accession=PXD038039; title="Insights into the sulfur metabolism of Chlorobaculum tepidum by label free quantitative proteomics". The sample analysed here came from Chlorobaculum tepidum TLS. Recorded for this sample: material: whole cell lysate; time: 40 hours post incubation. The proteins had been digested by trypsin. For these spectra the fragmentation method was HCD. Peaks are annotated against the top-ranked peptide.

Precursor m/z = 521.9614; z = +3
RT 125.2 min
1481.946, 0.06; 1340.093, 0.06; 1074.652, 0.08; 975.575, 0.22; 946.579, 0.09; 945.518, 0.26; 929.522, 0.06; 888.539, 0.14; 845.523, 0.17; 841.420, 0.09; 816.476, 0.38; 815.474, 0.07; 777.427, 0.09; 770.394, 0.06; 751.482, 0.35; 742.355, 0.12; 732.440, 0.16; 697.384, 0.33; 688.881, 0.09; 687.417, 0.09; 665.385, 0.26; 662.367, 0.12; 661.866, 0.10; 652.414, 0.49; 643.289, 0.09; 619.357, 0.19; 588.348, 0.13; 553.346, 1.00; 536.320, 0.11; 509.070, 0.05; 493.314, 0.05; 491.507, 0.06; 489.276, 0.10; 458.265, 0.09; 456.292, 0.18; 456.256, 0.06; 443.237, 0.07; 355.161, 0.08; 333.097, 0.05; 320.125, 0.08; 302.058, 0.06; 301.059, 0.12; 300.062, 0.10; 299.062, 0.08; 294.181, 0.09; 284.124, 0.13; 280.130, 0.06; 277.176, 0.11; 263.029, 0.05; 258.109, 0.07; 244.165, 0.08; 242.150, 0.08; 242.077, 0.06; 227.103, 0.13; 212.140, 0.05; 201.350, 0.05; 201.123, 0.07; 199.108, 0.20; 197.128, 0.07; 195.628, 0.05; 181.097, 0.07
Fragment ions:
456.292  y4
553.346  y5
277.176  y5++
652.414  y6
751.482  y7
888.539  y8
975.575  y9
661.866  y12++
697.384  y13++
242.150  b3
536.320  y5-NH3
665.385  y13-CH4SO++
197.128  int. VP
294.181  int. VPP
320.125  int. ATM[+15.9949]
662.367  y12++ isotope
Likeliest peptide: GLATM[+15.9949]VSHVVPPLAR
Conf.: 98%
PTMs: oxidation on M5 | Precursor mass error: +1.3 ppm | Share of listed intensity explained: 46% | Bond coverage: 8 of 14 | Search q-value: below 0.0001 | Neutral mass: 1562.862 Da | Order taken from the database: G1-L2, T4-V6, P12-R15